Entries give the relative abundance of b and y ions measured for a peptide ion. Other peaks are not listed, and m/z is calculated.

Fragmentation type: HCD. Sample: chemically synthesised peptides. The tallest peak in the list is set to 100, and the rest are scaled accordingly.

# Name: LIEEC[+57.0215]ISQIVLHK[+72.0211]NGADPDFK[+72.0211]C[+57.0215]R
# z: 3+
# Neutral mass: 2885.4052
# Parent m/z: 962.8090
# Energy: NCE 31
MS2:
• 227.175 — 100 "b2"
• 356.218 — 39 "b3"
• 175.119 — 19 "y1"
• 485.261 — 15 "b4"
• 1137.499 — 5 "y9"
• 1065.026 — 3 "y17^2"
• 997.007 — 3 "b17^2"
• 1356.654 — 3 "b22^2"
• 758.375 — 2 "b6"
• 1021.510 — 2 "y16^2"
• 535.266 — 2 "y3"
• 903.975 — 2 "b15^2"
• 1086.550 — 1 "b9"
• 894.414 — 1 "y6"
• 973.466 — 1 "b8"
• 726.333 — 1 "y11^2"
• 1806.942 — 1 "b15"
• 1435.761 — 1 "b12"
• 1103.046 — 1 "b19^2"
END

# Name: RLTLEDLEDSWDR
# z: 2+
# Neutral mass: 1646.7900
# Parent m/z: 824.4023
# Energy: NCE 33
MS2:
• 563.257 — 100 "y4"
• 1085.547 — 93 "b9"
• 175.119 — 80 "y1"
• 728.394 — 70 "b6"
• 920.411 — 56 "y7"
• 1473.686 — 47 "b12"
• 970.520 — 19 "b8"
• 1491.696 — 18 "y12"
• 678.284 — 17 "y5"
• 1172.579 — 16 "b10"
• 1035.438 — 14 "y8"
• 1378.612 — 12 "y11"
• 613.367 — 9 "b5"
• 841.478 — 8 "b7"
• 1164.480 — 8 "y9"
• 1277.564 — 7 "y10"
• 1358.659 — 6 "b11"
• 484.324 — 4 "b4"
• 290.146 — 3 "y2"
• 270.192 — 3 "b2"
• 371.240 — 3 "b3"
• 476.225 — 3 "y3"
• 807.327 — 3 "y6"
END

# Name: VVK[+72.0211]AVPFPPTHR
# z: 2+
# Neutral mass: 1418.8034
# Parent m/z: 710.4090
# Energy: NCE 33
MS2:
• 851.452 — 100 "y7"
• 399.260 — 25 "b3"
• 470.297 — 23 "b4"
• 1021.558 — 21 "y9"
• 607.331 — 13 "y5"
• 950.521 — 12 "y8"
• 175.119 — 8 "y1"
• 1221.674 — 7 "y10"
• 199.144 — 5 "b2"
• 569.366 — 4 "b5"
• 754.399 — 3 "y6"
• 510.278 — 3 "y4"
• 475.764 — 2 "y8^2"
END

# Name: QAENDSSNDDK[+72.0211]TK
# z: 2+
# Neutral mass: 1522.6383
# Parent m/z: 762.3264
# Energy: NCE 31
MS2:
• 966.437 — 100 "y8"
• 248.160 — 75 "y2"
• 879.405 — 70 "y7"
• 1081.464 — 44 "y9"
• 1324.550 — 39 "y11"
• 329.146 — 30 "b3"
• 200.103 — 27 "b2"
• 792.373 — 24 "y6"
• 147.113 — 24 "y1"
• 448.277 — 24 "y3"
• 1195.507 — 24 "y10"
• 1395.587 — 12 "y12"
• 563.304 — 9 "y4"
END

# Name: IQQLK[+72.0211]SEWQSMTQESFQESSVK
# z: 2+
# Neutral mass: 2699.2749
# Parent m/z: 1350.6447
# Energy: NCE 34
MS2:
• 370.208 — 100 "b3"
• 242.150 — 84 "b2"
• 420.245 — 33 "y4"
• 911.447 — 32 "y8"
• 1487.668 — 27 "y13"
• 549.288 — 27 "y5"
• 1269.596 — 23 "y11"
• 1040.490 — 23 "y9"
• 483.293 — 22 "b4"
• 677.346 — 21 "y6"
• 824.415 — 19 "y7"
• 1400.636 — 12 "y12"
• 333.213 — 11 "y3"
• 147.113 — 11 "y1"
• 246.181 — 9 "y2"
• 1801.806 — 8 "y15"
• 1168.548 — 8 "y10"
• 683.409 — 7 "b5"
• 1615.727 — 6 "y14"
• 1085.563 — 4 "b8"
END

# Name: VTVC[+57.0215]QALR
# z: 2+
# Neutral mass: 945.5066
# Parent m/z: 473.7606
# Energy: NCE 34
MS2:
• 647.329 — 100 "y5"
• 746.398 — 83 "y6"
• 847.445 — 42 "y7"
• 201.123 — 31 "b2"
• 487.299 — 24 "y4"
• 175.119 — 23 "y1"
• 359.240 — 10 "y3"
• 324.168 — 9 "y5^2"
• 288.203 — 5 "y2"
• 373.703 — 3 "y6^2"
• 244.153 — 1 "y4^2"
END

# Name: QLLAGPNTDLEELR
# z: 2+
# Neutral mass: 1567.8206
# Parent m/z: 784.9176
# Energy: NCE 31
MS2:
• 242.150 — 100 "b2"
• 355.234 — 73 "b3"
• 175.119 — 41 "y1"
• 288.203 — 40 "y2"
• 659.372 — 33 "y5"
• 543.775 — 30 "y9^2"
• 1143.564 — 24 "y10"
• 572.286 — 23 "y10^2"
• 1086.543 — 23 "y9"
• 774.399 — 20 "y6"
• 483.293 — 13 "b5"
• 546.288 — 12 "y4"
• 417.246 — 11 "y3"
• 875.447 — 9 "y7"
• 664.346 — 9 "y12^2"
• 989.490 — 8 "y8"
• 607.804 — 5 "y11^2"
• 426.271 — 5 "b4"
• 1214.601 — 5 "y11"
• 795.436 — 1 "b8"
END

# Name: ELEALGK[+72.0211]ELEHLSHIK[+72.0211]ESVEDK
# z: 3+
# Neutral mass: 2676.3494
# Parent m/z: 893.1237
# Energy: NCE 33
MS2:
• 1061.537 — 100 "y17^2"
• 147.113 — 90 "y1"
• 1243.616 — 60 "y10"
• 1118.079 — 58 "y18^2"
• 243.134 — 48 "b2"
• 1153.597 — 47 "y19^2"
• 1356.701 — 43 "y11"
• 372.177 — 29 "b3"
• 1218.119 — 26 "y20^2"
• 932.968 — 22 "y15^2"
• 262.140 — 22 "y2"
• 622.312 — 22 "y10^2"
• 577.283 — 21 "y5"
• 906.441 — 21 "y7"
• 443.214 — 21 "b4"
• 1019.526 — 20 "y8"
• 811.905 — 17 "y13^2"
END